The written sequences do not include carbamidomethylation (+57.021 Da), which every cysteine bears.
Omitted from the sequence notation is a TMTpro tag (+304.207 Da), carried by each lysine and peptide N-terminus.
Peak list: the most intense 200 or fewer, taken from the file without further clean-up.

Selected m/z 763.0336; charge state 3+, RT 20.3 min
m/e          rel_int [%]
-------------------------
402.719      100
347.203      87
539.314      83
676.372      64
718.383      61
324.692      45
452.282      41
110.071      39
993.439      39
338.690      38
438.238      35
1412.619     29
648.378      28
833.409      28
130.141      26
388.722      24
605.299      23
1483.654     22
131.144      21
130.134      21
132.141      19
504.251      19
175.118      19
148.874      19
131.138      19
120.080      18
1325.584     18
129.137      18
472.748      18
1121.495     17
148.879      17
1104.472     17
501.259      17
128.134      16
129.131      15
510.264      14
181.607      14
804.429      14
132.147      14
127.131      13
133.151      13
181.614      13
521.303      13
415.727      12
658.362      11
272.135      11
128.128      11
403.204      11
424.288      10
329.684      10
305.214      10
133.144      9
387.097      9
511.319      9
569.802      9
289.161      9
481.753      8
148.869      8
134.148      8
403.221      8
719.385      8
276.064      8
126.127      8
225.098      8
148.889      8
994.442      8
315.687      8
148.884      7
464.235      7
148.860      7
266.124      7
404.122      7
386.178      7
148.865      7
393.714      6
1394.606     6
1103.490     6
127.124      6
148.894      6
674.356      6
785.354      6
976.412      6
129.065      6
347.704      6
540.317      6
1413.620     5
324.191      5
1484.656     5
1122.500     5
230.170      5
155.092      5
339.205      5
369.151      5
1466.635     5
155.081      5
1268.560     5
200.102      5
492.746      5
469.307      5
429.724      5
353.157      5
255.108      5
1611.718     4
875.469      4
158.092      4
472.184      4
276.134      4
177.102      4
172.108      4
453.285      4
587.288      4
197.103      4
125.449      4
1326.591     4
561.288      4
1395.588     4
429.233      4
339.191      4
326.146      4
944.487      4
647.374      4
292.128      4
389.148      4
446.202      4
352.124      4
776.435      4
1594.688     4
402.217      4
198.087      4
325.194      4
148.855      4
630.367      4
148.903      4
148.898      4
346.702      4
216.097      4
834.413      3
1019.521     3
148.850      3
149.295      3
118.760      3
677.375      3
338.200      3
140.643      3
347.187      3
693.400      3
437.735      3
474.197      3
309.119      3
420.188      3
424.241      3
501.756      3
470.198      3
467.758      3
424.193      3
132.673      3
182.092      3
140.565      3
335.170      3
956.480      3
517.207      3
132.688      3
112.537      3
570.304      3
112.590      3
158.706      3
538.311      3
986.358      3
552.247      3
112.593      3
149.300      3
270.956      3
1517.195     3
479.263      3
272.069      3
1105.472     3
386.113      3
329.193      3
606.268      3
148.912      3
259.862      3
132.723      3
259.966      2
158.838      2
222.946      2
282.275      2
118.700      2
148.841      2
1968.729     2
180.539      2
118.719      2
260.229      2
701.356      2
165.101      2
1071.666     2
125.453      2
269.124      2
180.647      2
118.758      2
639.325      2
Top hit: FSHQASGFQCDLTTNNR 0.99
Theoretical neutral mass: 2286.0772 Da | Precursor mass error: +0.8 ppm | Neutral mass: 2286.079 Da
Explained peaks: H immonium = 110.071, F immonium = 120.080, reporter ion = 126.127, reporter ion = 127.124, reporter ion = 127.131, reporter ion = 128.128, reporter ion = 128.134, reporter ion = 129.131, reporter ion = 129.137, reporter ion = 130.134, reporter ion = 130.141, reporter ion = 131.138, reporter ion = 131.144, reporter ion = 132.141, reporter ion = 132.147, reporter ion = 133.144, reporter ion = 133.151, reporter ion = 134.148, y1-NH3 = 158.092, internal QA-CO = 172.108, y1 = 175.118, internal SH-CO = 197.103, internal TN-H2O = 198.087, internal QA = 200.102, internal TN = 216.097, internal SH = 225.098, internal HQ = 266.124, y2-NH3 = 272.135, internal CD = 276.064, internal FQ = 276.134, y2 = 289.161, internal SGF = 292.128, tag ion = 305.214, b3-H2O^2+ = 329.684, b3^2+ = 338.690, b3^2+ isotope = 339.191, internal SHQ = 353.157, y3-NH3 = 386.178, internal CDL = 389.148, b4-H2O^2+ = 393.714, b4^2+ = 402.719, y3 = 403.204, b4^2+ isotope = 403.221, internal QCD = 404.122, internal SGFQ = 420.188, internal SHQA = 424.193, a1 = 424.288, b5-H2O^2+ = 429.233, b5-NH3^2+ = 429.724, b5^2+ = 438.238, b1 = 452.282, b1 isotope = 453.285, b6-H2O^2+ = 472.748, b6^2+ = 481.753, b7-H2O^2+ = 501.259, b7-H2O^2+ isotope = 501.756, y4 = 504.251, b7^2+ = 510.264, a2 = 511.319, internal QCDL = 517.207, b2-H2O = 521.303, b2 = 539.314, b2 isotope = 540.317, y9-H2O^2+ = 552.247, y5-H2O = 587.288, y5 = 605.299, a3 = 648.378, b3-H2O = 658.362, b3 = 676.372, b3 isotope = 677.375, y6-NH3 = 701.356, y6 = 718.383, y6 isotope = 719.385, a4 = 776.435, b11^2+ = 785.354, b4 = 804.429, y7 = 833.409, y7 isotope = 834.413, b5 = 875.469, b6-H2O = 944.487, y8-NH3 = 976.412, y8 = 993.439, y8 isotope = 994.442, b7 = 1019.521, y9-H2O = 1103.490, y9-NH3 = 1104.472, y9-NH3 isotope = 1105.472, y9 = 1121.495, y9 isotope = 1122.500, y10 = 1268.560, y11 = 1325.584, y11 isotope = 1326.591, y12-H2O = 1394.606, y12-NH3 = 1395.588, y12 = 1412.619, y12 isotope = 1413.620, y13-NH3 = 1466.635, y13 = 1483.654, y13 isotope = 1484.656, y14-NH3 = 1594.688, y14 = 1611.718

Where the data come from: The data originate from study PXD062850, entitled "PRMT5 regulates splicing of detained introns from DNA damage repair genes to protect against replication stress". The origin of the sample is Homo sapiens. Experimental condition: material: Merkel cell carcinoma cells. Proteolysis was carried out with trypsin. Acquisition: HCD on Orbitrap Eclipse.